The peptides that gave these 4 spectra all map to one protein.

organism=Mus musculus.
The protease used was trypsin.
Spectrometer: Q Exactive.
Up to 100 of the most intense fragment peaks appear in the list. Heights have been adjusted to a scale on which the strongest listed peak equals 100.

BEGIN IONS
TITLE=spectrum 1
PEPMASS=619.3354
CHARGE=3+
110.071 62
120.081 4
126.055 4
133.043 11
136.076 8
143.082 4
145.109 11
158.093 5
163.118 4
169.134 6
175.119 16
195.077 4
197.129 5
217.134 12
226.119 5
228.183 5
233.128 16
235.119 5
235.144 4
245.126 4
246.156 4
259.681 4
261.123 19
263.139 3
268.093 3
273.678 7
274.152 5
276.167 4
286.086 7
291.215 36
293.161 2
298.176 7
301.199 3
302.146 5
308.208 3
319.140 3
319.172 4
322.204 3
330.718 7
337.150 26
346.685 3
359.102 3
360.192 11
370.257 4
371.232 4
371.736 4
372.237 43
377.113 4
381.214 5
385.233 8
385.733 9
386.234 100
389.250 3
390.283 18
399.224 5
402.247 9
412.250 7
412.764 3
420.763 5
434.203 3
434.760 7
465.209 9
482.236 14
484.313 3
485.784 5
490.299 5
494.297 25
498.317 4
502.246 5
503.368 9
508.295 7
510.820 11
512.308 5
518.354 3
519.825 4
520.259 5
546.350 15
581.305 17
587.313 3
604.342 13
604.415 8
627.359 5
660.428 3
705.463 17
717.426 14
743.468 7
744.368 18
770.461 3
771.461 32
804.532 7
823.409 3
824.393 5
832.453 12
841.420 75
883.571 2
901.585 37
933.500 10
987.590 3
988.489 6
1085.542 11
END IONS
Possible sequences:
#1 [iTRAQ4plex]-EK[iTRAQ4plex]PQPFPYVYGSR 99%
Peak identities:
120.081 → immonium F
136.076 → immonium Y
145.109 → tag ion
158.093 → y1-NH3+
175.119 → y1+
245.126 → y2-NH3+
246.156 → a1+
273.678 → b2++
274.152 → b1+
302.146 → y3-NH3+
319.172 → y3+
322.204 → b3++
360.192 → internal-PYV
386.234 → b4++
434.760 → b5++
465.209 → y4-NH3+
482.236 → y4+
498.317 → internal-K[iTRAQ4plex]PQ
508.295 → b6++
518.354 → a2+
546.350 → b2+
581.305 → y5+
743.468 → a4+
744.368 → y6+
771.461 → b4+
823.409 → y7-H2O+
824.393 → y7-NH3+
841.420 → y7+
988.489 → y8+
1085.542 → y9+

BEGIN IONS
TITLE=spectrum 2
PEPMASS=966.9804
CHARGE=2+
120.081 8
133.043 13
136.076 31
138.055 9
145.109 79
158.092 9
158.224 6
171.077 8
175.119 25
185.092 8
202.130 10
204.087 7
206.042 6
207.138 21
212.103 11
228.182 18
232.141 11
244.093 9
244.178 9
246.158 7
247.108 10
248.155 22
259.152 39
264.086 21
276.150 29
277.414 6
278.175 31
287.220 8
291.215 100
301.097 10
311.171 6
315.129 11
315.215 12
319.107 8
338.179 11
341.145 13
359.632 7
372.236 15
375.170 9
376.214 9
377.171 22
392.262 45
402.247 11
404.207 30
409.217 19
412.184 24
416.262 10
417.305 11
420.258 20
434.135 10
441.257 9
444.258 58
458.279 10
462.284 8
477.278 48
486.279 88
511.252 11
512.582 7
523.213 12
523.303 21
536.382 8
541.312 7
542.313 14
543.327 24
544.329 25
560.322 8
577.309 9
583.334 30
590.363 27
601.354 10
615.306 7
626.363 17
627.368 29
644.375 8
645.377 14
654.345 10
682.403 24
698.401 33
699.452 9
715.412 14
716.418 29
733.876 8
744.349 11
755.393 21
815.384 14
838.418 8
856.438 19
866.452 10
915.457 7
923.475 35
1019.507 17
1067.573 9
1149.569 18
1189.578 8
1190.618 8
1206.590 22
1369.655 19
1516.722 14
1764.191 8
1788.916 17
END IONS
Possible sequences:
#1 [iTRAQ4plex]-MQPNEAVYTTMMTK[iTRAQ4plex] 99%
Peak identities:
136.076 → immonium Y
145.109 → tag ion
248.155 → a1+
276.150 → b1+
291.215 → y1+
315.129 → internal-NEA
341.145 → internal-PNE
376.214 → a2+
392.262 → y2+
404.207 → b2+
412.184 → internal-PNEA
511.252 → internal-PNEAV
523.303 → y3+
615.306 → b4+
654.345 → y4+
744.349 → b5+
755.393 → y5+
815.384 → b6+
856.438 → y6+
1019.507 → y7+

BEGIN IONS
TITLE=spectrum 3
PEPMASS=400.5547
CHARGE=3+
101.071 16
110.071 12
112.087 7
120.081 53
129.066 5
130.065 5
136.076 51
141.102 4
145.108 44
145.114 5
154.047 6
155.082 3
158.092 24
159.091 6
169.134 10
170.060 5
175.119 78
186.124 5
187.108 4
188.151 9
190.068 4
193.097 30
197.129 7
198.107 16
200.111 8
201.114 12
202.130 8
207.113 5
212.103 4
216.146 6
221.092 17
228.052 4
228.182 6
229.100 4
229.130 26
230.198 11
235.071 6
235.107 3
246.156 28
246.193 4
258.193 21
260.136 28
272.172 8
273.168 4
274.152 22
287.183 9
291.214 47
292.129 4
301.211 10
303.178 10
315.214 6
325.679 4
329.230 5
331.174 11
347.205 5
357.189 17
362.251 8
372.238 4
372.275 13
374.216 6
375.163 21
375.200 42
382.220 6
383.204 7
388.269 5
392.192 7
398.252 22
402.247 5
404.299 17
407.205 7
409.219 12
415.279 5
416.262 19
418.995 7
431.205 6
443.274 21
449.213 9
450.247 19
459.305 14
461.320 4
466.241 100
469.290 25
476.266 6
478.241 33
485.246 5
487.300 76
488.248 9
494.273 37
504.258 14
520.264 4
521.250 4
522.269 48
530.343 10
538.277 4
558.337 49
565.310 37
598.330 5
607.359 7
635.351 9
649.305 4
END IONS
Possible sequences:
#1 [iTRAQ4plex]-ETFIVGYAR 99%
Peak identities:
112.087 → immonium R-NH3
120.081 → immonium F
136.076 → immonium Y
145.108 → tag ion
158.092 → y1-NH3+
175.119 → y1+
229.130 → y2-NH3+
246.156 → y2+
274.152 → b1+
292.129 → internal-GYA
347.205 → a2+
357.189 → b2-H2O+
375.200 → b2+
392.192 → y3-NH3+
409.219 → y3+
449.213 → y4-NH3+
466.241 → y4+
494.273 → a3+
504.258 → b3-H2O+
522.269 → b3+
565.310 → y5+
607.359 → a4+
635.351 → b4+

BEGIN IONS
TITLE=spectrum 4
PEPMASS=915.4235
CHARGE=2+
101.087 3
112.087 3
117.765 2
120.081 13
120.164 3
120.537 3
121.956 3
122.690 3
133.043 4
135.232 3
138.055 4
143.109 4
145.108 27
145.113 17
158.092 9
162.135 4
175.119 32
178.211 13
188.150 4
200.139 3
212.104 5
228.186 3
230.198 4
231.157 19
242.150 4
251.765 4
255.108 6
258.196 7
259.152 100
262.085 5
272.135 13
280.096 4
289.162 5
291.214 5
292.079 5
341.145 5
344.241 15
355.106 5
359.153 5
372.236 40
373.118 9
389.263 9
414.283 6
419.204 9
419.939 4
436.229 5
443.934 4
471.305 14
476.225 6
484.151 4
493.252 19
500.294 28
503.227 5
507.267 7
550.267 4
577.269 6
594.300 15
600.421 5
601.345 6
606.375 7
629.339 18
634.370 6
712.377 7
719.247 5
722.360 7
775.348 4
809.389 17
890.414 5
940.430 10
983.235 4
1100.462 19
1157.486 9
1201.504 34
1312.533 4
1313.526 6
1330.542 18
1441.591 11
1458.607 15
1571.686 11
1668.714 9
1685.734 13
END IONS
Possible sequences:
#1 [iTRAQ4plex]-NIQETC[Carbamidomethyl]MSQTGFNR 99%
Peak identities:
112.087 → immonium R-NH3
120.081 → immonium F
133.043 → immonium C(cam)
145.108 → tag ion
158.092 → y1-NH3+
175.119 → y1+
231.157 → a1+
242.150 → internal-IQ
259.152 → b1+
262.085 → internal-TC[Carbamidomethyl]
272.135 → y2-NH3+
289.162 → y2+
292.079 → internal-C[Carbamidomethyl]M
341.145 → internal-QET-H2O
344.241 → a2+
359.153 → internal-QET
372.236 → b2+
419.204 → y3-NH3+
436.229 → y3+
476.225 → y4-NH3+
493.252 → y4+
500.294 → b3+
577.269 → y5-NH3+
594.300 → y5+
601.345 → a4+
629.339 → b4+
712.377 → b5-H2O+
722.360 → y6+
809.389 → y7+
890.414 → b6+
940.430 → y8+
1100.462 → y9+
1201.504 → y10+
1312.533 → y11-H2O+
1313.526 → y11-NH3+
1330.542 → y11+
1441.591 → y12-NH3+
1458.607 → y12+
1571.686 → y13+

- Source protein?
  Glucose-6-phosphate 1-dehydrogenase 2 (G6pd2, P97324).

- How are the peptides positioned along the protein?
  ETFIVGYAR (64-72), NIQETCMSQTGFNR (153-166), MQPNEAVYTTMMTK (394-407), EKPQPFPYVYGSR (475-487).

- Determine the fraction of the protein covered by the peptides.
  The peptides include 50 of the 513 residues of the protein (10%).